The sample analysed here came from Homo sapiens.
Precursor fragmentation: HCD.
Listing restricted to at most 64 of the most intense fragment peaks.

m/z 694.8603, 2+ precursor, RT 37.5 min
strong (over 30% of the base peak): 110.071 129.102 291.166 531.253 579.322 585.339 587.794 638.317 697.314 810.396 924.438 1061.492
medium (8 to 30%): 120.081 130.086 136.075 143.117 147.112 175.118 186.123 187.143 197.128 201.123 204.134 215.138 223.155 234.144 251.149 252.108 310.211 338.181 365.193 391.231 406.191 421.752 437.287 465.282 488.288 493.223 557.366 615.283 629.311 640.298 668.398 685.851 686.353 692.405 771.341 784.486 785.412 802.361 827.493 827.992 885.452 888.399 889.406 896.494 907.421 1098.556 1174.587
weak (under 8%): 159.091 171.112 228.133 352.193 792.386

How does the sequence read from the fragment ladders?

With m/z 694.8603 and charge 2+, the precursor has a neutral mass of 1387.706 Da.

The y-ion series, read from the C-terminus, with a start of 19.018 (water plus a proton):
y1 147.112: +128.094 = K
y2 204.134: +57.022 = G
y3 291.166: +87.032 = S
y4 406.191: +115.025 = D
y5 493.223: +87.032 = S
y6 640.298: +147.075 = F
y7 697.314: +57.016 = G
y8 810.396: +113.082 = L/I
y9 924.438: +114.042 = N
y10 1061.492: +137.054 = H
y11 1174.587: +113.095 = L/I
The gap from the last y ion to the whole peptide (MH+) is 214.13, which corresponds to a gap that may be L/I + T (this step gives no order)

b series, N-terminal end first, starting from the mass of a proton (1.007):
b2 215.138: +214.131 = a gap that may be L/I + T (this step gives no order)
b4 465.282: +250.144 = a gap that may be H + L/I (this step gives no order)
b5 579.322: +114.040 = N
b6 692.405: +113.083 = L/I
b8 896.494: +204.089 = a gap that may be F + G (this step gives no order)
b10 1098.556: +202.062 = a gap that may be A + M, or D + S (this step gives no order)
Final b -> MH+ less water: 272.15 = a gap, not read here

The steps fix [gap 214.131]LHNLGFSDSGK, where a mass stands for residues that they leave open. L is written for L/I.

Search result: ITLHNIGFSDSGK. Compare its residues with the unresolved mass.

214.131 = IT (calculated 214.132)
Whole peptide: calculated 1387.710 Da, measured 1387.706.

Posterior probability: 99%
Peak identities: {"147.112": "y1", "204.134": "y2", "291.166": "y3", "406.191": "y4", "493.223": "y5", "640.298": "y6", "697.314": "y7", "810.396": "y8", "924.438": "y9", "1061.492": "y10", "531.253": "y10²⁺", "1174.587": "y11", "587.794": "y11²⁺", "638.317": "y12²⁺", "215.138": "b2", "465.282": "b4", "579.322": "b5", "692.405": "b6", "896.494": "b8", "1098.556": "b10", "129.102": "y1-H2O", "130.086": "y1-NH3", "186.123": "y2-H2O", "792.386": "y8-H2O", "907.421": "y9-NH3", "629.311": "y12-H2O²⁺", "197.128": "b2-H2O", "310.211": "b3-H2O", "187.143": "a2", "437.287": "a4", "685.851": "p-H2O²⁺", "686.353": "p-NH3²⁺", "143.117": "internal IG-CO", "171.112": "internal IG", "223.155": "internal LH-CO", "228.133": "internal NI", "251.149": "internal LH", "252.108": "internal HN", "365.193": "internal LHN", "110.071": "Imm-H", "120.081": "Imm-F"}